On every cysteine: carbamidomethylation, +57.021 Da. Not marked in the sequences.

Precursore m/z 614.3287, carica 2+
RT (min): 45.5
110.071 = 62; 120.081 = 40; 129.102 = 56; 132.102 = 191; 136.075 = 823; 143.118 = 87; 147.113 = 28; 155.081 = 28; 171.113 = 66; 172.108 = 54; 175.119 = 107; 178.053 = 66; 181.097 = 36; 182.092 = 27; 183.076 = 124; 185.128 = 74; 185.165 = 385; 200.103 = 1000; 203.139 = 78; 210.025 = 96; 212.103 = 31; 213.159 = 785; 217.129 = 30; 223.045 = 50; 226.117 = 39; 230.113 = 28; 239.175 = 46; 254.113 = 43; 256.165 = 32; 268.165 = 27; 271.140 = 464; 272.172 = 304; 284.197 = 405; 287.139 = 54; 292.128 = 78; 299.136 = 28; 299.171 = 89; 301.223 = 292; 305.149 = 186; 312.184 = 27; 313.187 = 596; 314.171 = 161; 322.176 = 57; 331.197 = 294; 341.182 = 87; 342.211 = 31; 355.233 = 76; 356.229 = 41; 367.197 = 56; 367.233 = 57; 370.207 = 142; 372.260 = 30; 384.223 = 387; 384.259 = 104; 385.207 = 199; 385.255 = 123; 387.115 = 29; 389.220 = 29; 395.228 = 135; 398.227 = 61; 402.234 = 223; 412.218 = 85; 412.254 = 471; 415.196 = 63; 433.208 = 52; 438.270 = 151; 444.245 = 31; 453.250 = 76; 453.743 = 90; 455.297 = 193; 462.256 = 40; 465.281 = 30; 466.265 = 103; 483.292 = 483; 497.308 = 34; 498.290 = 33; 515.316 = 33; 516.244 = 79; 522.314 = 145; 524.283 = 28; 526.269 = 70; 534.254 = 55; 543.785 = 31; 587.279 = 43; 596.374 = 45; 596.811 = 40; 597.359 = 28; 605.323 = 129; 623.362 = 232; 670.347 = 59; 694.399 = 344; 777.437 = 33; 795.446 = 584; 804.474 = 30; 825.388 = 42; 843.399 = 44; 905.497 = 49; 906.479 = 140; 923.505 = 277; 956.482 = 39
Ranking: {"[Formyl]-IYQTATHLPR": "70%"}
Precursor neutral mass: 1226.643 Da
Peak assignments:
  175.119 y1
  272.172 y2
  385.255 y3
  522.314 y4
  623.362 y5
  312.184 y5^2
  694.399 y6
  795.446 y7
  398.227 y7^2
  923.505 y8
  462.256 y8^2
  543.785 y9^2
  305.149 b2
  433.208 b3
  534.254 b4
  843.399 b7
  956.482 b8
  777.437 y7-H2O
  389.220 y7-H2O^2
  905.497 y8-H2O
  906.479 y8-NH3
  453.250 y8-H2O^2
  453.743 y8-NH3^2
  287.139 b2-H2O
  415.196 b3-H2O
  516.244 b4-H2O
  587.279 b5-H2O
  825.388 b7-H2O
  605.323 parent-H2O^2
  110.071 imm H
  136.075 imm Y

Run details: Conditions of this sample: organism: Brassica napus; material: rapeseed protein isolate; extract: alkaline extraction, acid precipitation, soluble at pH 7.2, ultrafiltration 3 kDa. Proteolytic enzyme: trypsin. Mass spectrometer: Orbitrap Exploris 480. Fragmentation method: HCD.